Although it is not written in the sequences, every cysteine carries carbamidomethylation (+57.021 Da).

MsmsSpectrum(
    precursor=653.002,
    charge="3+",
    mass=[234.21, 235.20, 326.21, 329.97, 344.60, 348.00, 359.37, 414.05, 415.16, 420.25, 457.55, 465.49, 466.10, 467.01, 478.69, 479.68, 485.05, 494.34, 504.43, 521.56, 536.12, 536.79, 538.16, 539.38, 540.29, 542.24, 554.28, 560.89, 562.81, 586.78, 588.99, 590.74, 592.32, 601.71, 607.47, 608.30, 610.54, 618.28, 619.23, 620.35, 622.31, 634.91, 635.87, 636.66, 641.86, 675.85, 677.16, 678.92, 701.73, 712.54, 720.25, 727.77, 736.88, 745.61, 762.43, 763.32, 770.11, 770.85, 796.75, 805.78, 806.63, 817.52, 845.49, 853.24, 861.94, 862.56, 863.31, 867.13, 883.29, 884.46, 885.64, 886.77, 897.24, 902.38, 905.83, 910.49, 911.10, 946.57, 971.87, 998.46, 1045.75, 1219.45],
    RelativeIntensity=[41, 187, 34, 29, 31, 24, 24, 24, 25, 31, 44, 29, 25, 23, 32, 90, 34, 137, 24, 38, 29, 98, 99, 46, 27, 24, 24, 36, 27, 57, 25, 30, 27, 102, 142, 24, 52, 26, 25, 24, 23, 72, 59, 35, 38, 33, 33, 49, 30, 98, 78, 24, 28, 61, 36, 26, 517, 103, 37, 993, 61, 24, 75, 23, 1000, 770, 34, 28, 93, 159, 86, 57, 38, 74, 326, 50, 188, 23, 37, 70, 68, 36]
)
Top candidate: FSLADANHMSYLLFLSK (confidence 0.99)
Mods: none | Molecular formula: C91H137N21O25S | Bonds covered: 7 of 16 | Precursor neutral mass: 1955.984 Da | Residues the ladder does not order: F1-S2, L3-A4, A6-S10, Y11-L12, F14-L15, S16-K17
Fragment annotation:
  234.21 y2
  494.34 y4
  607.47 y5
  883.29 y7
  712.54 y12^2
  770.11 y13^2
  861.94 y15^2
  235.20 b2
  538.16 b10^2
  805.78 y14^2 or b14^2
  905.83 y16^2 or b16^2
  608.30 y5 13C

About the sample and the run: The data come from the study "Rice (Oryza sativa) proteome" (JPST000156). Species: Oryza sativa. Recorded for this sample: material: undifferentiated cultured cells; extract: tryptic digest. Enzyme used for proteolysis: trypsin. Instrument used: LTQ Orbitrap. MS2 resolution: low (0.5 m/z tolerance).